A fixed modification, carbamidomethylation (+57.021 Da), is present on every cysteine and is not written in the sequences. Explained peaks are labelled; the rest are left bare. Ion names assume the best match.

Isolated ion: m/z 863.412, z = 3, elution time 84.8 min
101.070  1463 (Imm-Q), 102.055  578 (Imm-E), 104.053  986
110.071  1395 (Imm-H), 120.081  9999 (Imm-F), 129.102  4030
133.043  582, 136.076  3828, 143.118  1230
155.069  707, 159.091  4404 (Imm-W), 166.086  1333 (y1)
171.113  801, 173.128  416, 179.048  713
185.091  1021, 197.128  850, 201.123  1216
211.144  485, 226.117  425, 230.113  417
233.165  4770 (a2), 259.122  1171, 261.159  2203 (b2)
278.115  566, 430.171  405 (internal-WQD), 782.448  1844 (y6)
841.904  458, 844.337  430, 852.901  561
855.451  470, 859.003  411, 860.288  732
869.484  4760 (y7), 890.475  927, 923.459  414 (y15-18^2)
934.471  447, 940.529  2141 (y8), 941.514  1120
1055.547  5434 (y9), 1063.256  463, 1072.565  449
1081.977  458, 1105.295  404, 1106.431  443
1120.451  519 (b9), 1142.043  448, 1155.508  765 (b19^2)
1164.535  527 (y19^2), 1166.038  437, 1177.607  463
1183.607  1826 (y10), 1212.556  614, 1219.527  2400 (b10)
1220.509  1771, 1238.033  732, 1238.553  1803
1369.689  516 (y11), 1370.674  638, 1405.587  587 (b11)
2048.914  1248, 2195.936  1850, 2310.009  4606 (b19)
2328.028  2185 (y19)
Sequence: IFDDSFEHEVWQDASSFRLIF (0.99)
Elemental formula: C121H166N28O36 | Calculated monoisotopic mass: 2587.2020 Da | Intensity explained: 60% | Bonds covered: 10 of 20 | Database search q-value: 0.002 | Protein match: Aspartyl/asparaginyl beta-hydroxylase (Asph, Q8BSY0) | Position in protein: 701-721 | Neutral mass: 2587.214 Da

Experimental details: Organism(s): Mus musculus. Was there a digestion step? No, the peptides were measured without protease treatment. Recorded on Q Exactive.